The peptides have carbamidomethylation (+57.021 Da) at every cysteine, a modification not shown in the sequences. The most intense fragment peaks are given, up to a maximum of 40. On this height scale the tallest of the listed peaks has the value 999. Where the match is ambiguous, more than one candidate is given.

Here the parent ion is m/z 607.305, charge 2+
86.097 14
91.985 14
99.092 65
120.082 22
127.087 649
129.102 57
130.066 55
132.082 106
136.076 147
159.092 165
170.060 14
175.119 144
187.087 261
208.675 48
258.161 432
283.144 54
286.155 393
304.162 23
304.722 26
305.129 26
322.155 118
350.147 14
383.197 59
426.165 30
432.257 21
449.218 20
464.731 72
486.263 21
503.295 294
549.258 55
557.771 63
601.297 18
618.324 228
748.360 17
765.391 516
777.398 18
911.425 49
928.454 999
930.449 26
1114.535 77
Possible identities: {"VWYFDAKER": "confident, 99%"}
Modified residues: none | Elemental formula: C58H80N14O15 | Theoretical neutral mass: 1212.5928 Da | Intensity explained: 71% | Bond coverage: 8 of 8 | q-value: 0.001 | Protein: Prolyl hydroxylase EGLN2 (EGLN2, Q96KS0) | Position in protein: 372-380 | Organism: Homo sapiens | Observed mass: 1212.595 Da | Cleavage: one end was not made by the enzyme
Fragment matches: 120.082 is F immonium, 136.076 is Y immonium, 159.092 is W immonium, 175.119 is y1, 258.161 is a2, 286.155 is b2, 304.162 is y2, 383.197 is y6 2+, 426.165 is int YFD, 432.257 is y3, 449.218 is b3, 464.731 is y7 2+, 486.263 is y4-NH3, 503.295 is y4, 549.258 is y8-NH3 2+, 557.771 is y8 2+, 601.297 is y5-NH3, 618.324 is y5, 748.360 is y6-NH3, 765.391 is y6, 911.425 is y7-NH3, 928.454 is y7, 1114.535 is y8

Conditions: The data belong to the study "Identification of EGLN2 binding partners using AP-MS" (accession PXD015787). The sample was obtained from Homo sapiens. The study seeks substrates of the prolyl hydroxylase EglN2 in triple negative breast cancer by trapping enzyme-substrate complexes with DMOG (plus hypoxia) treatment. GST-control or GST-EglN2 pull-downs from HIF-1α-depleted breast cancer cells, under normoxia or hypoxia + DMOG, were analysed by LC-MS/MS to find binding partners. The sample: material: cell lysate GST pull-down; extract: GST affinity purification, tryptic peptides. Peptides were generated by digestion with trypsin. Instrument: Q Exactive, HCD.